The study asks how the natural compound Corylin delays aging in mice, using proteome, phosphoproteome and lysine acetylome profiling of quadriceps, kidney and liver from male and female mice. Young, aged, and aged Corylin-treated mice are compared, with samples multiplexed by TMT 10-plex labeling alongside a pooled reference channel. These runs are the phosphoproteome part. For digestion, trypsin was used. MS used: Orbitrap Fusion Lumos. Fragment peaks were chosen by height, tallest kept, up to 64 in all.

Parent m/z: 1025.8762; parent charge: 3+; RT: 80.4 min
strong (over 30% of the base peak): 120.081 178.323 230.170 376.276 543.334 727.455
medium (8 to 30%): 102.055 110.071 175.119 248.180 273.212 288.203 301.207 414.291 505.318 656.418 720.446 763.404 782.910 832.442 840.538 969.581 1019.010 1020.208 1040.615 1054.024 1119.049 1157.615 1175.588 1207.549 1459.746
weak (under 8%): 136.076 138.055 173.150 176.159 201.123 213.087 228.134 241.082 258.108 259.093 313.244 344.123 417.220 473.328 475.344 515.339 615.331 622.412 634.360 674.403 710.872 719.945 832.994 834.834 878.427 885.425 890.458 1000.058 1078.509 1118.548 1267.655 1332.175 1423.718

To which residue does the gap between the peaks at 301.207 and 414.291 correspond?
Observed 113.084, residue mass 113.084, matched to leucine or isoleucine (L/I).

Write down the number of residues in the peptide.
Residues: 22.

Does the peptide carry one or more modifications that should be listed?
Yes, as follows: a TMT 6/10/11-plex tag on the N-terminus, a TMT 6/10/11-plex tag on K14 and a TMT 6/10/11-plex tag on K22.

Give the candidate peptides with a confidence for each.
1) (+229.16)-ALELAIEAGAEDVK(+229.16)EAEDEEEK(+229.16), near certain

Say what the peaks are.
102.055 (Imm-E), 230.170 (cleaved tag), 241.082 (internal EE-18), 258.108 (internal EAG), 259.093 (internal EE), 273.212 (a1), 301.207 (b1), 376.276 (y1), 414.291 (b2), 505.318 (y2), 515.339 (a3), 543.334 (b3), 634.360 (y3), 656.418 (b4), 727.455 (b5), 763.404 (y4), 782.910 (y9^2), 832.442 (y10^2), 840.538 (b6), 878.427 (y5), 969.581 (b7), 1020.208 (precursor-17^3), 1040.615 (b8), 1054.024 (y15^2), 1078.509 (y7), 1118.548 (y16^2), 1119.049 (y16^2 iso1), 1207.549 (y8)